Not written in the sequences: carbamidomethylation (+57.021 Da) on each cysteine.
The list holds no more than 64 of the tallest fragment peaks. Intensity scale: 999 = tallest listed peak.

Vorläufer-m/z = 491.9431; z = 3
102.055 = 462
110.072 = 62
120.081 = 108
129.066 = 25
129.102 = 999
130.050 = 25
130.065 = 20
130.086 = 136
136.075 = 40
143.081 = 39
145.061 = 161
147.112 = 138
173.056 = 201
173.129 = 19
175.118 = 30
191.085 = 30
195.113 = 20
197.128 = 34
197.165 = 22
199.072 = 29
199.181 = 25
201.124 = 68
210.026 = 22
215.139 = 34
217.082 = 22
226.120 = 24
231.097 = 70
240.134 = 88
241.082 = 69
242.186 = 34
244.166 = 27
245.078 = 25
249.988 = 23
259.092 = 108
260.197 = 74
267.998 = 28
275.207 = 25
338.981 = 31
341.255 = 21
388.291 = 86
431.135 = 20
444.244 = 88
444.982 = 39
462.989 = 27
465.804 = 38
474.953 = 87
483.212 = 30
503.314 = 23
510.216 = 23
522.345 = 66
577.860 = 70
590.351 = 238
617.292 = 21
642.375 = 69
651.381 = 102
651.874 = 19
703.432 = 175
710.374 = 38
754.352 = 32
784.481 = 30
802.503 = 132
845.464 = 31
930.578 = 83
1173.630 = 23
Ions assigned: 147.112 y1, 260.197 y2, 388.291 y3, 503.314 y4, 590.351 y5, 703.432 y6, 802.503 y7, 465.804 y8 2+, 522.345 y9 2+, 651.381 y11 2+, 173.056 b1, 431.135 b3, 129.102 y1-H2O, 130.086 y1-NH3, 242.186 y2-H2O, 577.860 y10-H2O 2+, 642.375 y11-H2O 2+, 754.352 b6-NH3, 145.061 a1, 341.255 int IKV, 444.244 int LSDK, 102.055 E immonium
Proposed sequence: [+43.0058]-EEEIKVLSDKLK (prob. 99%)
Modifications: carbamylation on the N-terminus
Formula: C64H112N16O23
Mass error: -0.8 ppm
Backbone bonds with an ion: 10 of 11
Species: Homo sapiens
Precursor neutral mass: 1472.807 Da
Residues the ladder does not order: none

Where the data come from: Sample from Homo sapiens. The sample: material: saphenous vein tissue; clinical group: varicose vein; extract: 4 M guanidine hydrochloride extract. Fragmentation method: HCD.